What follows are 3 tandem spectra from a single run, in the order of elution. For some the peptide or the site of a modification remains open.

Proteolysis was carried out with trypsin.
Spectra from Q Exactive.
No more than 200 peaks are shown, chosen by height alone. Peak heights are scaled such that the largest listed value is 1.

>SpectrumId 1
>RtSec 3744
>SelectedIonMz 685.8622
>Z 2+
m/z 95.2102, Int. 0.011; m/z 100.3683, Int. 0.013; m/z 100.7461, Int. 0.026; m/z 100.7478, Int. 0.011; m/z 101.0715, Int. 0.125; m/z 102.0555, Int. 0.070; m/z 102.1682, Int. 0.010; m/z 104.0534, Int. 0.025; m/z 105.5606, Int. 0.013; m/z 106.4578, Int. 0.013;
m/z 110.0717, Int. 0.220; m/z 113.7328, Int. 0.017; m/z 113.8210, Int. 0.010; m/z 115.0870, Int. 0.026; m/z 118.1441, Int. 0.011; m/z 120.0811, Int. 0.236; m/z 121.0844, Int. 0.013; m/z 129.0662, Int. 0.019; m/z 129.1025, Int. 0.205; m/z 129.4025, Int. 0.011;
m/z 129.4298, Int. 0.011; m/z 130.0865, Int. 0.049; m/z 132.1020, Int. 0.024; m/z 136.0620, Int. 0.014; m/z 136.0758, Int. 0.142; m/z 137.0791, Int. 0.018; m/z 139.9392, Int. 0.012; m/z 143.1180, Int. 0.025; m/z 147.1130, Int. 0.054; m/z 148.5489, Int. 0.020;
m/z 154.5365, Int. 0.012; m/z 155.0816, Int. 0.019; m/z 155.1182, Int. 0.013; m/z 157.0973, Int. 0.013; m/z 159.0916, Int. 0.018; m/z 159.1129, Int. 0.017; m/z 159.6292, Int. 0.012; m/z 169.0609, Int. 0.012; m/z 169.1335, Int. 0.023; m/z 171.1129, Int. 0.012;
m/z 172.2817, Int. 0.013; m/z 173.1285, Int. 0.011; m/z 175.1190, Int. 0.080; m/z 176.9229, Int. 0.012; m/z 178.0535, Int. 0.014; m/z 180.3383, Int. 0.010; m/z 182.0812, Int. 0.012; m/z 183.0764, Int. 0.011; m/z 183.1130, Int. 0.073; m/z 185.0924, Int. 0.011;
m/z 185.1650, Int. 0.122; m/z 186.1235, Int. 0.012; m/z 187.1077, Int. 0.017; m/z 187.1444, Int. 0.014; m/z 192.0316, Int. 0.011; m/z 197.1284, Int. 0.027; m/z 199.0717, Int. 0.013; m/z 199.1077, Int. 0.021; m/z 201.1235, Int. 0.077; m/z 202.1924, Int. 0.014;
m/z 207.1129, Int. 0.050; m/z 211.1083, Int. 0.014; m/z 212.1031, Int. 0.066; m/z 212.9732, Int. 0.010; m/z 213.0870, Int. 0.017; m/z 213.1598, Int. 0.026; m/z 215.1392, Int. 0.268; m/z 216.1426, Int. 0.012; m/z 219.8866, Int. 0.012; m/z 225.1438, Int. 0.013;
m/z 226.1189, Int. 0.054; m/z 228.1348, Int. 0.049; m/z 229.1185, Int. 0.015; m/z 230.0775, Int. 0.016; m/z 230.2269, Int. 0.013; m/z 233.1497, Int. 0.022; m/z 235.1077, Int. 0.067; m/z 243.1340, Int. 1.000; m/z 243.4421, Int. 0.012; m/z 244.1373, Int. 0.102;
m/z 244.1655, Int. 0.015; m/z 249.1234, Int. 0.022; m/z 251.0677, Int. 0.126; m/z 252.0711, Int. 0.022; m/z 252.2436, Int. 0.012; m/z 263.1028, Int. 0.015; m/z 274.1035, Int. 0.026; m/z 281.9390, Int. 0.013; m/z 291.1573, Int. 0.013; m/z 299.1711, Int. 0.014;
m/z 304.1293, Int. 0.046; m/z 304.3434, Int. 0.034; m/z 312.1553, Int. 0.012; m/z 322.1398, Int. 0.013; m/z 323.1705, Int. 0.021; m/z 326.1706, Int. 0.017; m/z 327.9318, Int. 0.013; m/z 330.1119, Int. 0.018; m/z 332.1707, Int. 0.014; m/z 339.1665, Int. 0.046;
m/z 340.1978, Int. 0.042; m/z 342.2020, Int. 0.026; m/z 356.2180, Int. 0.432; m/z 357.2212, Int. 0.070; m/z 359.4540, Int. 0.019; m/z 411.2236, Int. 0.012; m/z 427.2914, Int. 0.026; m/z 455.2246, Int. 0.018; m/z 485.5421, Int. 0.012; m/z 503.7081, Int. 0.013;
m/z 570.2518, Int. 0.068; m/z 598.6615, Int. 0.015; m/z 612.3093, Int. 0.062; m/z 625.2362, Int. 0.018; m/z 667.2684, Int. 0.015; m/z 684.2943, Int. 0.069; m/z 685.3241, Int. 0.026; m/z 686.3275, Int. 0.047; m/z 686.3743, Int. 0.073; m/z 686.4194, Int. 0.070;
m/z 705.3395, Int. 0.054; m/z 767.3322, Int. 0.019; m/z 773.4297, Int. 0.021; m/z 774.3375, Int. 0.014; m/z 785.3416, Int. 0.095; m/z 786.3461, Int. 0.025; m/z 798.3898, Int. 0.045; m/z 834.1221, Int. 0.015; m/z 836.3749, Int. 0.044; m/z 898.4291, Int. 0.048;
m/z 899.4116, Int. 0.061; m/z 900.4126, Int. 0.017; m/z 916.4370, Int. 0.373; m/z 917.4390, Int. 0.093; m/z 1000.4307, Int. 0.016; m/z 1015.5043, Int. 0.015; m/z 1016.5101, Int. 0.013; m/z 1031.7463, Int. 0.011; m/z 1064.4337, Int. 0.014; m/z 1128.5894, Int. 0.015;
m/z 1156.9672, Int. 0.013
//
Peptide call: IELVPNKDDNTL - confident, 99%
Peptide ends: one end was not made by the enzyme
Fragment ions: 102.0555 Imm-E; 132.1020 y1; 169.1335 VP-CO internal; 185.1650 LV-CO internal; 197.1284 VP internal; 212.1031 PN internal; 213.1598 LV internal; 215.1392 a2; 216.1426 a2 M+1; 230.0775 DN internal; 233.1497 y2; 243.1340 b2; 244.1373 b2 M+1; 340.1978 PNK internal; 342.2020 ELV internal; 356.2180 b3; 357.2212 b3 M+1; 455.2246 PNKD internal; 570.2518 PNKDD internal; 684.2943 PNKDDN internal; 705.3395 y6; 898.4291 y8-H2O; 899.4116 y8-NH3; 900.4126 y8-NH3 M+1; 916.4370 y8; 917.4390 y8 M+1; 1015.5043 y9; 1016.5101 y9 M+1; 1128.5894 y10

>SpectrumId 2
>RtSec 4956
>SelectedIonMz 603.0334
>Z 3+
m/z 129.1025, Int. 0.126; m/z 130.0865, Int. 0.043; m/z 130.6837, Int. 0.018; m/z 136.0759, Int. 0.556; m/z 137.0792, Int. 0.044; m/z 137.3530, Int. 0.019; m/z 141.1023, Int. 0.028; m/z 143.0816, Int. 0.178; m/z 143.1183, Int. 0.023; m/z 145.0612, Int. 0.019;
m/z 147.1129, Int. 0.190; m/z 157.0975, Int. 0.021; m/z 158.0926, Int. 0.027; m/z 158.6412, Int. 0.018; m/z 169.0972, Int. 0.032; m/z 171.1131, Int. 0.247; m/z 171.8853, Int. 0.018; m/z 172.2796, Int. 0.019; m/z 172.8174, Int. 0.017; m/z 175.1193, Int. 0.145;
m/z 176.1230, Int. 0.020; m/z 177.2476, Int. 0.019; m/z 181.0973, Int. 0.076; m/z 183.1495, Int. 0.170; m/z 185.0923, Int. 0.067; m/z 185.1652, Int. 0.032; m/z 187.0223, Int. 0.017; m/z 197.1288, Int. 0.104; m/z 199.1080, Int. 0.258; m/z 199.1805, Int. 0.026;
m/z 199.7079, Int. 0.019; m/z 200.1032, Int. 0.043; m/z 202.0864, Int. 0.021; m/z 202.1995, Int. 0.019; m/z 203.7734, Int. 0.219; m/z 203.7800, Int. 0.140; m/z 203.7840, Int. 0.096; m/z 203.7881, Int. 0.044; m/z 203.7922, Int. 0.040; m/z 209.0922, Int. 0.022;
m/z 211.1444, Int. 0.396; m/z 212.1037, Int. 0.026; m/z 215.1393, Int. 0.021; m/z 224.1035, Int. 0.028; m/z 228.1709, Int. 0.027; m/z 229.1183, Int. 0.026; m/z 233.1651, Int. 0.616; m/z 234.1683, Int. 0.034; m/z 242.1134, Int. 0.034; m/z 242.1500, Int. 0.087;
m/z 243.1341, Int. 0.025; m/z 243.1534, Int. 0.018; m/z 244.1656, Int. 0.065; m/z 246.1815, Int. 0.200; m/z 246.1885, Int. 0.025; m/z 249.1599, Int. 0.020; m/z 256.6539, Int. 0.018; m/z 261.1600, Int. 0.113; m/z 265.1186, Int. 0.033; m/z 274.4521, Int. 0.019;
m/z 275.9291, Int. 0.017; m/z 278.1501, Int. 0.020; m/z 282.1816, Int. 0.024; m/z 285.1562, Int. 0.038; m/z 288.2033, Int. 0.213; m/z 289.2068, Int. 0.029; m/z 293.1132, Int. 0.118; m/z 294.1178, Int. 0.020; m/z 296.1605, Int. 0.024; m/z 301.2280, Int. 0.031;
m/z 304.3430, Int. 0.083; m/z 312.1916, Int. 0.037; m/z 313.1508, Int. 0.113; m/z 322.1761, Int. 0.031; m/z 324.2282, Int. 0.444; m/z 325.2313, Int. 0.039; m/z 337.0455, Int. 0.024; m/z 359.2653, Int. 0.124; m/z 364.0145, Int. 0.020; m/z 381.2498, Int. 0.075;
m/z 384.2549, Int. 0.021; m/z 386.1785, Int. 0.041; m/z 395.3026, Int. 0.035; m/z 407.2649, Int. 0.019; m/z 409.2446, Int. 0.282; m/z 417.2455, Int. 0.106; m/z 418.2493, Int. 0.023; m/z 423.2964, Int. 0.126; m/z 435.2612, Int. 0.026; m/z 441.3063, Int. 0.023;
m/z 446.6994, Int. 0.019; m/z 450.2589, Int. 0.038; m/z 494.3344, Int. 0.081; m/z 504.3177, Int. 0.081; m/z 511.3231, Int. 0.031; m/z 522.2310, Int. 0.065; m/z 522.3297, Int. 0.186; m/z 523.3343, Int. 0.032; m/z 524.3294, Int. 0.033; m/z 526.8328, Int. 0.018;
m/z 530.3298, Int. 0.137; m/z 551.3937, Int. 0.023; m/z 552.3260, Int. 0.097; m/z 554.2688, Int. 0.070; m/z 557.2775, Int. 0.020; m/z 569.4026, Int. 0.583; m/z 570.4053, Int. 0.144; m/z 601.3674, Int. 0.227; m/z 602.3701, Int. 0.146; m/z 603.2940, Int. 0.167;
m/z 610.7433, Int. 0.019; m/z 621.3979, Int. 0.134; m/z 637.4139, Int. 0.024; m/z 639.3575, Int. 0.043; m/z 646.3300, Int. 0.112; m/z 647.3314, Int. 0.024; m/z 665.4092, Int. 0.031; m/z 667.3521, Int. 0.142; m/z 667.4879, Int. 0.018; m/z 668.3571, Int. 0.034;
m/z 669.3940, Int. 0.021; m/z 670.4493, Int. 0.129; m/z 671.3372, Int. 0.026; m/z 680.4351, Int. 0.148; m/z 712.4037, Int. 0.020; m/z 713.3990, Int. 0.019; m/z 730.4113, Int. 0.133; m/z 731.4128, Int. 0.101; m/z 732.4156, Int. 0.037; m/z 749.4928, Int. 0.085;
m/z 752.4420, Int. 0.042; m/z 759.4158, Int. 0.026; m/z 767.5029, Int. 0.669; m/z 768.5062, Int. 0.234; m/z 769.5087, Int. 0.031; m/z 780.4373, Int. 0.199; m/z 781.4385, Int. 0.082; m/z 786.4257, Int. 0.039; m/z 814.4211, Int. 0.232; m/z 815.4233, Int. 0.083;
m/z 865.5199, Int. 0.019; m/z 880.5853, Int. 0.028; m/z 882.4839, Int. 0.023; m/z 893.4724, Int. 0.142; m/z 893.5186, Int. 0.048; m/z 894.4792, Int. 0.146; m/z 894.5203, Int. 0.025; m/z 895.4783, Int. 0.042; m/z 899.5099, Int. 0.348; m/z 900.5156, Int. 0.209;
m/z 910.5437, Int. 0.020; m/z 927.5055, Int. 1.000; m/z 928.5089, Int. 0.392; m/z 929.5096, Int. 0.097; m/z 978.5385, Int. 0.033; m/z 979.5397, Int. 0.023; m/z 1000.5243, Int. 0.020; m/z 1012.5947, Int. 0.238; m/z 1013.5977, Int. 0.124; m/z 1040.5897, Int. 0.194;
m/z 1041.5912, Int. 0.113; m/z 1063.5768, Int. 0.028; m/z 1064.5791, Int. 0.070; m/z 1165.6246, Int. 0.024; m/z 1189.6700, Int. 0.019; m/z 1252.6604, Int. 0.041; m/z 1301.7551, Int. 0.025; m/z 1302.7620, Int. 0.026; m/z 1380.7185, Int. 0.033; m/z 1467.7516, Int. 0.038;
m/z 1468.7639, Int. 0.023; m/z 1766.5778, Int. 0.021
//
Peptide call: no confident match

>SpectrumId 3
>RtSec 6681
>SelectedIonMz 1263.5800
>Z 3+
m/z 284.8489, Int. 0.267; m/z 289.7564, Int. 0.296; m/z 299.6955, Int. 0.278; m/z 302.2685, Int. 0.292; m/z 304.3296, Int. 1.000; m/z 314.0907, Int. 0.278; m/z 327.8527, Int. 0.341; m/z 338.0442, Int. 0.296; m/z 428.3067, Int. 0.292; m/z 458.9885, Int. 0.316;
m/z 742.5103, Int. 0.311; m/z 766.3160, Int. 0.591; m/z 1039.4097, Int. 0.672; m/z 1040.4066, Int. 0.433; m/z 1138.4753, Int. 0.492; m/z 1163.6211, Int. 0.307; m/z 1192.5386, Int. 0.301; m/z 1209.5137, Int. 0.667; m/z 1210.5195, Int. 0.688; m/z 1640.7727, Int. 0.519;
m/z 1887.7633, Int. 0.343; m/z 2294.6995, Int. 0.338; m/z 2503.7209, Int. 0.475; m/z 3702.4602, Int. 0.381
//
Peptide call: MDVPP[Oxidation]GAPC[Carbamidomethyl]PTAPEQPNC[Carbamidomethyl]LVALFVAVGTDYHC[Carbamidomethyl]MR via the M+2 peak - possible, 40%; else M[Oxidation]DVPPGAPC[Carbamidomethyl]PTAPEQPNC[Carbamidomethyl]LVALFVAVGTDYHC[Carbamidomethyl]MR via the M+2 peak - unlikely, 5%
Too few site-determining ions to place the modification firmly.
Fragment ions for the leading candidate: 766.3160 y5; 1039.4097 y8; 1040.4066 y8 M+1; 1138.4753 y9; 1209.5137 y10; 1210.5195 b12